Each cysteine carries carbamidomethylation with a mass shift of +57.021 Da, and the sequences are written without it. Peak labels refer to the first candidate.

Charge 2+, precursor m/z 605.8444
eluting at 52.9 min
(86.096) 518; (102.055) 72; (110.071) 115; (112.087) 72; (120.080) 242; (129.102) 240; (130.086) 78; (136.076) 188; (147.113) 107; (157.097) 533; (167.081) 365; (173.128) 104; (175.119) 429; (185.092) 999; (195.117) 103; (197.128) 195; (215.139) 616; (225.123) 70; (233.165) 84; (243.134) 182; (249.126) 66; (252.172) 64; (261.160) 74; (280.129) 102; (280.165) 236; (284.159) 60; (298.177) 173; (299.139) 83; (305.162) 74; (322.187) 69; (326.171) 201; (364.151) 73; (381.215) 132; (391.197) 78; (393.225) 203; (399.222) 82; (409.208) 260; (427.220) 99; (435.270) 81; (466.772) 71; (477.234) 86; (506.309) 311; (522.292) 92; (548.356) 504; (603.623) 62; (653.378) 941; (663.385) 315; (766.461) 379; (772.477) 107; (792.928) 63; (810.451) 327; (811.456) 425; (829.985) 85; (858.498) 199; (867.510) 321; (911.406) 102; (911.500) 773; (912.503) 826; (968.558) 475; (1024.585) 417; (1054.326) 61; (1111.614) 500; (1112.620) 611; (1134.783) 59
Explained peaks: 175.12 -> y1+, 393.23 -> y3+, 506.31 -> y4+, 653.38 -> y5+, 766.46 -> y6+, 867.51 -> y7+, 968.56 -> y8+, 243.13 -> b2+, 225.12 -> b2-H2O+, 326.17 -> b3-H2O+, 427.22 -> b4-H2O+, 102.06 -> a1+, 215.14 -> a2+, 86.10 -> L/I immonium, 112.09 -> R-NH3 immonium, 120.08 -> F immonium
Interpretation: ELTTLFLFAR (0.98)
Modified residues: none | Monoisotopic mass: 1209.6758 Da | Explained intensity: 33% | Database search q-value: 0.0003 | Measured neutral mass: 1209.674 Da

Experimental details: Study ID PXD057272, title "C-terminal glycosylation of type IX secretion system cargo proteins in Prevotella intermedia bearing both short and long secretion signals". The sample is from Prevotella intermedia ATCC 25611 = DSM 20706. Experimental condition: strain: ATCC 25611; medium: brain-heart infusion and tryptic soy broth with hemin, vitamin K and cysteine; time: 24 h growth. The peptides result from digestion with trypsin. Mass spectrometer: Orbitrap Fusion Lumos.